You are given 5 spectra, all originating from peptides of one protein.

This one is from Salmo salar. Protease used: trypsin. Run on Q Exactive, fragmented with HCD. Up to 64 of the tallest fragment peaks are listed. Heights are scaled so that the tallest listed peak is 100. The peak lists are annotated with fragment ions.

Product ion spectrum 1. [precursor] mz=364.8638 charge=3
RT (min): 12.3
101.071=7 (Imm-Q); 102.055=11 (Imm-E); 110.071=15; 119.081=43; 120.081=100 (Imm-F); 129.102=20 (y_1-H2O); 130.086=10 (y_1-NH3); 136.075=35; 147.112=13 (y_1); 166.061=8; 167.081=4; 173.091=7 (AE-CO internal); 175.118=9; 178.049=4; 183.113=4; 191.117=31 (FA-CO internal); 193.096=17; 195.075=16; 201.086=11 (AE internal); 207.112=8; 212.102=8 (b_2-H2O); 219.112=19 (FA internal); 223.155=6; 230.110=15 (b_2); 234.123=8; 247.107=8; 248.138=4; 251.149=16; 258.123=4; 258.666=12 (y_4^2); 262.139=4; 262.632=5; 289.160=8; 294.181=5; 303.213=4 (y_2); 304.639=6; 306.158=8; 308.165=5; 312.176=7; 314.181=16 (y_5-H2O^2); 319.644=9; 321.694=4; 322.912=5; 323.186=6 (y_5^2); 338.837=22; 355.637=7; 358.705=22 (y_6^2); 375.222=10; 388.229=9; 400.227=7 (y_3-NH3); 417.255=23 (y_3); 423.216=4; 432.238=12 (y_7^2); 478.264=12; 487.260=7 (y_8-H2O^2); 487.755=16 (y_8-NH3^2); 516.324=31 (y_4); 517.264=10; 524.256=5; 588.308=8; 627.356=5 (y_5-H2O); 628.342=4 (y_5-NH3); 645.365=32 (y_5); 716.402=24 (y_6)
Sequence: TQFAEVNRK (prob. 0.99)

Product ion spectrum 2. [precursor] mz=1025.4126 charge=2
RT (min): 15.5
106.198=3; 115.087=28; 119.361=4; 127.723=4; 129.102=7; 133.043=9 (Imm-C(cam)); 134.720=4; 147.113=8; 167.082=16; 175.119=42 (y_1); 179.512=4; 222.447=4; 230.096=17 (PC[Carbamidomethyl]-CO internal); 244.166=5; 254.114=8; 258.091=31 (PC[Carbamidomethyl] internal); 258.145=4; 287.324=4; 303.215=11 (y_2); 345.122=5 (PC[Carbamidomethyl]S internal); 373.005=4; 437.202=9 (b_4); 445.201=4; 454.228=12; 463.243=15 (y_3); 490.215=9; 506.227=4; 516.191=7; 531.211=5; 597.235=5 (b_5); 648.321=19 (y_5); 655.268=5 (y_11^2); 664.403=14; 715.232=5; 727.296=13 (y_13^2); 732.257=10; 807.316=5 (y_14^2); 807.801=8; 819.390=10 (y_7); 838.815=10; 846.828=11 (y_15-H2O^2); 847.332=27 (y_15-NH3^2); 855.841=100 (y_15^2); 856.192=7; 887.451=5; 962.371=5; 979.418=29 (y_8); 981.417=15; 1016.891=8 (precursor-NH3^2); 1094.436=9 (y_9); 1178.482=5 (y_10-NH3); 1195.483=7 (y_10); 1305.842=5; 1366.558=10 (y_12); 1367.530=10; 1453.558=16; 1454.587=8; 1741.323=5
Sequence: [Gln->pyro-Glu]-QLDPC[Carbamidomethyl]SGNTDC[Carbamidomethyl]GNGQC[Carbamidomethyl]KR (prob. 0.99)

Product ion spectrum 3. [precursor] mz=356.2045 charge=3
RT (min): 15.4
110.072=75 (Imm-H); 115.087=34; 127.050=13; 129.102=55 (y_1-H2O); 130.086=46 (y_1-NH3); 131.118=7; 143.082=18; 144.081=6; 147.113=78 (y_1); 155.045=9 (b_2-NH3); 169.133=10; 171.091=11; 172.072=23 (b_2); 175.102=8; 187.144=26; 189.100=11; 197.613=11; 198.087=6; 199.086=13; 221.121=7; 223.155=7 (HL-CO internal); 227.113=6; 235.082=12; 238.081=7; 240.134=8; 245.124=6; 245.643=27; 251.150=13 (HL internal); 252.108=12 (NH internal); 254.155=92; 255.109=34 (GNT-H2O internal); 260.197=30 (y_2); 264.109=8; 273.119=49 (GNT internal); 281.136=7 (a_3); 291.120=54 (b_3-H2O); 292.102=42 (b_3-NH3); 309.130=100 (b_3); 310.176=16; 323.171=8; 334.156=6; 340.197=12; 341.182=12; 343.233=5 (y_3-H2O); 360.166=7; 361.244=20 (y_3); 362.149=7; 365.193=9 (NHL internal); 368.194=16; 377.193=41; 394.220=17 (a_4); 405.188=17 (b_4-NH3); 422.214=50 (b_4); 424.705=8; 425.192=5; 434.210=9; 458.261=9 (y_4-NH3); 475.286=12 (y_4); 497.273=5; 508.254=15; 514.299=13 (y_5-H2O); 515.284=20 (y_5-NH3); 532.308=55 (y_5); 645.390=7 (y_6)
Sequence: GNHLIGNTIK (prob. 0.99)

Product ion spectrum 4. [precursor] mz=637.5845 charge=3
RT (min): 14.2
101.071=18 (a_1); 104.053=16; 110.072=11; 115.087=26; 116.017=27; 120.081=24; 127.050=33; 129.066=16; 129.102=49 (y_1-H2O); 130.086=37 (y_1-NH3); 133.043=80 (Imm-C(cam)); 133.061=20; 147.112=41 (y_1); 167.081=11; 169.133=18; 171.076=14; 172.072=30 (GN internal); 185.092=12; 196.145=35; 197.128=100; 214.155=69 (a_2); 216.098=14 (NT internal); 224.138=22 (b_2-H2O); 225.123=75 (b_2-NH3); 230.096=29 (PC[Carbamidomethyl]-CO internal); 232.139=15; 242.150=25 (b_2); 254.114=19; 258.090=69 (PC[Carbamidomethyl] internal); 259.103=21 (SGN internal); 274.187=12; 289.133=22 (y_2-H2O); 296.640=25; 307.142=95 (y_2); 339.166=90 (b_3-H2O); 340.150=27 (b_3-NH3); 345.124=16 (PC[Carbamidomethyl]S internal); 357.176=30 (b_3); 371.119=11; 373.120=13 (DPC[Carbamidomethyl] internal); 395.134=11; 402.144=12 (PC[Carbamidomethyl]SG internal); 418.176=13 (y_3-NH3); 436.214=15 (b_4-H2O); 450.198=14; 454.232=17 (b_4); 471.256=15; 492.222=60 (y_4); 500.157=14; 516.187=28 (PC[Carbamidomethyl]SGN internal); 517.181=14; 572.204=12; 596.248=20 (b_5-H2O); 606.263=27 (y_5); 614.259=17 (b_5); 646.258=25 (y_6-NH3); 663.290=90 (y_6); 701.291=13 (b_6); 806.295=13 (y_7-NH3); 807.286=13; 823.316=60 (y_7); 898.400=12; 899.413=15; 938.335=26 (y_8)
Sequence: QLDPC[Carbamidomethyl]SGNTDC[Carbamidomethyl]GNGQC[Carbamidomethyl]K (prob. 0.99)

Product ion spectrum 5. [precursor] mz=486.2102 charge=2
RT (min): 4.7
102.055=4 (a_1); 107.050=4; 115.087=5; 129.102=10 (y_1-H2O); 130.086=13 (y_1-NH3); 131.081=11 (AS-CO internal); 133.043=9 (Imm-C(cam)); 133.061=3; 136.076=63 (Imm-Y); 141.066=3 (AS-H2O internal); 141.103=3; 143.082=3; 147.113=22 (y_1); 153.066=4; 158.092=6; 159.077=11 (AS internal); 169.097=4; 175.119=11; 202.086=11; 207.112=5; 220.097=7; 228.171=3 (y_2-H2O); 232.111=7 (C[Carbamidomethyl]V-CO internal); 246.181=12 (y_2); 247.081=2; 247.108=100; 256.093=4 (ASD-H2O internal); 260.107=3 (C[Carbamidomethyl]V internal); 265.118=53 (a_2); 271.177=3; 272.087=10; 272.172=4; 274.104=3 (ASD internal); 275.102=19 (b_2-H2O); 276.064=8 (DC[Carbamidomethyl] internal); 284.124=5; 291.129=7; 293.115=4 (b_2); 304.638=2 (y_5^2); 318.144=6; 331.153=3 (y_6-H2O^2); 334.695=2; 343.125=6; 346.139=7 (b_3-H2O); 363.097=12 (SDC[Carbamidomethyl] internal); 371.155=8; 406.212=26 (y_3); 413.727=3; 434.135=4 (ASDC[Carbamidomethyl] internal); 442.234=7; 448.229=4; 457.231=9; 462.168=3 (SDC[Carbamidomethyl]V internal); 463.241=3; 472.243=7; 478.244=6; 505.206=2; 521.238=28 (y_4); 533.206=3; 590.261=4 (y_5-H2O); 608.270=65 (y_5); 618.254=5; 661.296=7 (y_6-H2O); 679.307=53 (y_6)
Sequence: EYASDC[Carbamidomethyl]VK (prob. 0.99)

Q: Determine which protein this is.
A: EGF-like domain-containing protein (LOC106606371, A0A1S3S0Q1).

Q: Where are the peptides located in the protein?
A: TQFAEVNRK (104-112), GNHLIGNTIK (352-361), EYASDCVK (362-369), QLDPCSGNTDCGNGQCK (445-461), QLDPCSGNTDCGNGQCKR (445-462).

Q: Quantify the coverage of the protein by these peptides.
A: 45 of 512 residues (9%).